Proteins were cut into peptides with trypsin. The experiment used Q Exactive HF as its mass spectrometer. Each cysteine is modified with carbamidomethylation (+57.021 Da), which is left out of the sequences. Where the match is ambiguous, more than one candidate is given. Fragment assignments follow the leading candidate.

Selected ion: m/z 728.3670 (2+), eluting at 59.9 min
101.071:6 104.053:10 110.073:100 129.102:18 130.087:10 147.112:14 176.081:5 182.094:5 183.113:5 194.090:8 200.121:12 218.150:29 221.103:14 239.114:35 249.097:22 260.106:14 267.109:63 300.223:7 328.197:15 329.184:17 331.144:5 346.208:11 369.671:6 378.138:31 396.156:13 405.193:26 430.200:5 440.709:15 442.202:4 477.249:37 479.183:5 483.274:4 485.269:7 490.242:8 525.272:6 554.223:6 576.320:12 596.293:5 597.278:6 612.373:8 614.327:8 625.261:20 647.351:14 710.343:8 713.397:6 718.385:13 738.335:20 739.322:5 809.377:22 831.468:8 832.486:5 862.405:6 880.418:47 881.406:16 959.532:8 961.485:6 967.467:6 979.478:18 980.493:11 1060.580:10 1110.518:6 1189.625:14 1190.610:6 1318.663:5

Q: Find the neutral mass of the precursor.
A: Evaluating 2 × (m/z − 1.00728) gives 1454.719 Da.

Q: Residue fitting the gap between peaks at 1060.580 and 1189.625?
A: The gap comes to 129.045. The residue that fits is glutamate (E), residue mass 129.043.

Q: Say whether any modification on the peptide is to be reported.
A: No, nothing to report.

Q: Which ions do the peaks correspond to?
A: 147.112 y1 | 218.150 y2 | 346.208 y3 | 477.249 y4 | 576.320 y5 | 647.351 y6 | 718.385 y7 | 831.468 y8 | 959.532 y10 | 1060.580 y11 | 1189.625 y12 | 1318.663 y13 | 267.109 b2 | 396.156 b3 | 554.223 b5 | 625.261 b6 | 738.335 b7 | 369.671 b7 2+ | 809.377 b8 | 405.193 b8 2+ | 880.418 b9 | 440.709 b9 2+ | 979.478 b10 | 490.242 b10 2+ | 1110.518 b11 | 129.102 y1-H2O | 130.087 y1-NH3 | 328.197 y3-H2O | 329.184 y3-NH3 | 249.097 b2-H2O | 378.138 b3-H2O | 479.183 b4-H2O | 862.405 b9-H2O | 961.485 b10-H2O | 239.114 a2 | 710.343 a7 | 260.106 internal MQ | 331.144 internal MQA | 101.071 immonium Q | 104.053 immonium M | 110.073 immonium H

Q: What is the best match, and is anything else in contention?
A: {"HEETGALAAVMQAK": "confident, 99%"}